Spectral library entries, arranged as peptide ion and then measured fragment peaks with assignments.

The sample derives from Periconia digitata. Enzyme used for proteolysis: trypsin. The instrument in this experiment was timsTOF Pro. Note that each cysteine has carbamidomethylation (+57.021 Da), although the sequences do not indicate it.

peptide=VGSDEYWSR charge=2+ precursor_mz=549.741
332.102	2	internal-SDE
358.146	2	?
362.125	2	?
371.116	2	?
389.126	1	internal-GSDE
412.128	1	?
417.117	1	?
425.159	1	?
432.710	2	?
442.193	1	?
444.688	2	?
448.225	12	y3
463.198	1	?
471.283	1	?
487.204	1	?
491.201	3	y8-H2O++
491.699	4	y8-NH3++
500.153	1	?
512.207	1	?
517.637	2	?
527.211	1	?
527.733	2	?
529.216	2	?
531.680	1	?
534.175	1	?
540.230	2	?
540.733	4	prec-H2O++
541.231	7	prec-NH3++
598.269	1	?
599.348	2	?
606.244	2	?
611.289	21	y4
616.218	1	?
651.249	2	b6
656.371	4	?
675.324	3	?
681.296	1	?
704.375	1	?
711.225	2	?
722.319	3	y5-H2O
740.325	22	y5
764.271	1	?
764.365	2	?
771.391	3	?
784.402	2	?
801.302	1	?
819.351	1	?
828.419	2	?
853.400	1	?
855.176	2	?
855.353	19	y6
885.418	11	?
895.384	9	?
906.360	1	b8-H2O
925.388	1	?
930.413	2	?
942.389	49	y7
951.430	2	?
981.397	9	y8-H2O
999.410	100	y8
1010.396	2	?
1051.306	2	?
1098.466	18	prec
1102.470	4	?
ID confidence: 99%

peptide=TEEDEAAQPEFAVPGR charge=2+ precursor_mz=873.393
329.188	16	y3
341.183	2	?
343.187	2	?
428.256	5	y4
457.153	1	b4-H2O
476.195	1	?
502.212	1	?
559.205	1	?
576.207	2	a5
586.200	1	b5-H2O
599.270	1	?
604.207	9	b5
617.234	1	?
630.220	1	?
635.329	2	?
639.206	1	?
644.301	1	?
646.355	2	y6
657.228	3	b6-H2O
672.334	1	?
675.239	10	b6
718.352	1	?
720.804	1	?
728.268	5	b7-H2O
746.276	19	b7
758.860	3	?
763.306	6	?
773.875	1	?
775.278	1	?
775.403	1	y7
802.375	1	?
821.316	3	?
846.400	1	?
854.468	1	y8-H2O
856.326	6	b8-H2O
864.372	1	?
953.394	3	b9-H2O
961.452	1	?
1000.513	15	y9
1000.650	1	?
1019.378	1	?
1071.550	13	y10
1073.556	9	?
1100.442	1	b10
1142.593	7	y11
1188.498	2	?
1202.526	1	?
1247.514	2	b11
1249.495	2	?
1269.638	1	?
1270.629	2	?
1271.632	2	y12
1318.547	4	b12
1386.670	1	y13
1407.741	2	?
1417.612	11	b13
1418.596	2	?
1515.686	2	y14
1533.703	6	?
1631.845	1	?
1697.727	2	?
1728.768	12	?
1744.861	100	?
1748.205	1	?
ID confidence: 99%

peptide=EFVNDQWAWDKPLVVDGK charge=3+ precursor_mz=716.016
254.147	4	?
358.179	4	b3-H2O
408.765	3	?
418.231	3	y4
427.188	3	?
431.172	4	?
485.784	7	y9++
486.799	3	?
521.802	3	?
571.375	4	?
587.254	3	b5-H2O
591.293	5	?
598.250	3	?
614.339	21	y11++
618.645	8	?
623.977	3	?
624.313	7	?
624.992	7	?
650.270	3	?
670.272	5	?
673.011	8	y17+++
707.874	5	?
710.692	10	?
717.616	5	?
718.458	3	?
727.422	9	y7
763.402	8	?
768.792	4	?
805.363	4	?
806.894	3	?
815.499	15	?
820.915	4	?
829.917	6	?
877.415	9	y15-NH3++
884.361	3	?
886.438	33	?
892.940	3	?
901.380	5	b7-H2O
942.962	3	?
953.938	3	?
973.420	6	b8-NH3
997.998	2	?
1156.623	17	y10
1158.508	5	b9-H2O
1168.501	2	?
1228.670	3	?
1331.563	2	?
1413.737	13	y12
1541.806	20	y13
1656.840	50	y14
1770.866	98	y15
1781.830	10	?
1853.894	5	?
1869.936	40	y16
1871.933	20	?
1879.897	9	?
1948.803	12	?
2016.997	9	y17
2020.043	10	?
2109.026	9	?
2112.009	24	?
2127.036	17	?
2130.981	37	?
2146.034	100	prec
ID confidence: 99%